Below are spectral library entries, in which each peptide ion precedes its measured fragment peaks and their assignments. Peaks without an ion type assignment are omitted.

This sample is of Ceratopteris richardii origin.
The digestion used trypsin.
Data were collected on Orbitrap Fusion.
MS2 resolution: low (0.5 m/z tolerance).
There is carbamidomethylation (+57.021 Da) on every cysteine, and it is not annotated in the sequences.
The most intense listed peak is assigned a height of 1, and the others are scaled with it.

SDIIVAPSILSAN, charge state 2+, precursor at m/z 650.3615
(316.07,0.03) <b3>
(429.16,0.10) <b4>
(430.24,0.03) <b4 iso1>
(528.23,0.66) <b5>
(529.28,0.29) <b5 iso1>
(599.33,0.32) <b6>
(600.24,0.16) <b6 iso1>
(701.38,0.47) <y7>
(702.37,0.23) <y7 iso1>
(772.34,1.00) <y8>
(773.35,0.59) <y8 iso1>
(871.41,0.05) <y9>
(984.55,0.02) <y10>
(1009.61,0.04) <b10>
(1149.57,0.02) <b12-18>
ID confidence: 0.99